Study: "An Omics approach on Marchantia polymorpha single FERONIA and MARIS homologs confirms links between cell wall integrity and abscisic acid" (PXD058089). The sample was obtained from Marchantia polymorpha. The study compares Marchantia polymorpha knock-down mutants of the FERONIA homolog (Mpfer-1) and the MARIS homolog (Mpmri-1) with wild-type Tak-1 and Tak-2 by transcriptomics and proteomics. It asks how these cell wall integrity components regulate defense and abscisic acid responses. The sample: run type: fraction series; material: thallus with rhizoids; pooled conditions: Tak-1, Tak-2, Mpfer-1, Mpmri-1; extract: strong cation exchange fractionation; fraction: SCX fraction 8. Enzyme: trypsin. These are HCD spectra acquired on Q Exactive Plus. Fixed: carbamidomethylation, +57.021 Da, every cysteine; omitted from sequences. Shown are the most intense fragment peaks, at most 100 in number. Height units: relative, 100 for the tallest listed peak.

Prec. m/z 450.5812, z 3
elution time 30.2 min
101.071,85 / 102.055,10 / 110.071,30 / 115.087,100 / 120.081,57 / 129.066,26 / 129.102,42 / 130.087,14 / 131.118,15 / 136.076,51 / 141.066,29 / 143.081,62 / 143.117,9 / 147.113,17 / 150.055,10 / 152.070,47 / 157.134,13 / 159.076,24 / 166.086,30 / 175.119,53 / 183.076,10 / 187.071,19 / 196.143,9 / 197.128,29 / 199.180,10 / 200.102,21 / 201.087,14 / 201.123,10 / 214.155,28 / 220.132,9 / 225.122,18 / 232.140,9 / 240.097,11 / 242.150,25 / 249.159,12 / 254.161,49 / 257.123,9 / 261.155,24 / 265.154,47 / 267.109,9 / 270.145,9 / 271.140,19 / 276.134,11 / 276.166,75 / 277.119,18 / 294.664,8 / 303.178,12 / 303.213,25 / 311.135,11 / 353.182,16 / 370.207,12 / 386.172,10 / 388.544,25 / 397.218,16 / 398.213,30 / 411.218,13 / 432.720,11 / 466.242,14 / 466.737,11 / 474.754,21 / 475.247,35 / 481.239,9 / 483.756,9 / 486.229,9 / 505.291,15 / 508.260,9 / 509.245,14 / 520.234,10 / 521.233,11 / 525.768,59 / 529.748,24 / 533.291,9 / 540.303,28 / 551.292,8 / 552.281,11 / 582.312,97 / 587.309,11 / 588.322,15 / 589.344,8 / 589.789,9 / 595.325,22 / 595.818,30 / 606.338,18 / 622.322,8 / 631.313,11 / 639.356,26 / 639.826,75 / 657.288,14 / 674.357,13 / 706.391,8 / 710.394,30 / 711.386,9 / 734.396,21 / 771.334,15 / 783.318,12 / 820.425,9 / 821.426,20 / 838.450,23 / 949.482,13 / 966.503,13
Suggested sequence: AAQIQQALQHNK
P(correct): 99%
Modifications: none
Elemental formula: C57H96N20O18
Calculated monoisotopic mass: 1348.7211 Da
Cleavages seen: 9 of 11
Organism: Marchantia polymorpha
Measured neutral mass: 1348.722 Da
Interpreted peaks: 101.07 = imm. Q | 110.07 = imm. H | 115.09 = a2 | 129.10 = y1-H2O | 130.09 = y1-NH3 | 143.08 = b2 | 147.11 = y1 | 261.16 = y2 | 271.14 = b3 | 370.21 = int QIQ | 398.21 = y3 | 411.22 = y7-NH3(2+) | 475.25 = y8-NH3(2+) | 483.76 = y8(2+) | 508.26 = y4-H2O | 509.25 = y4-NH3 | 540.30 = y9(2+) | 595.82 = y10-NH3(2+) | 622.32 = b6-H2O | 639.36 = y5 | 710.39 = y6 | 711.39 = b7 | 821.43 = y7-NH3 | 838.45 = y7 | 949.48 = y8-NH3 | 966.50 = y8